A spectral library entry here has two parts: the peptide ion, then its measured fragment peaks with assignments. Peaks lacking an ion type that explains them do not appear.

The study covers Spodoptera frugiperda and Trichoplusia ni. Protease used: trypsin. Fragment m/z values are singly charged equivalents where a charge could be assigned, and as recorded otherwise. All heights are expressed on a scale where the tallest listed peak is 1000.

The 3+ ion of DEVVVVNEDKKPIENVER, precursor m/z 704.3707
171.150;77 [internal VV-CO]  175.119;134 [y1]  199.144;126 [internal VV]  217.082;219 [a2]
243.135;24 [internal IE]  244.093;37 [internal NE]  244.130;18 [internal DK]  245.077;694 [b2]
257.199;19 [internal KK]  298.212;36 [internal VVV]  326.134;18 [b3-H2O]  343.164;24 [internal VNE]
344.145;414 [b3]  359.120;21 [internal NED]  427.258;68 [internal EVVV]  428.731;20 [y7²⁺]
443.215;157 [b4]  458.192;55 [internal VNED]  517.276;54 [y4]  542.284;38 [b5]
556.827;46 [y9²⁺]  614.336;17 [y10²⁺]  623.019;14 [y16³⁺]  646.314;68 [y5]
678.866;17 [y11²⁺]  727.374;18 [y12-NH3²⁺]  826.443;76 [y14-NH3²⁺]  856.453;1000 [y7]
984.548;237 [y8]  1112.650;146 [y9]  1227.672;64 [y10]  1470.757;336 [y12]
1569.826;617 [y13]  1668.892;948 [y14]  1767.961;901 [y15]  1867.032;192 [y16]
Confidence: confident, 99%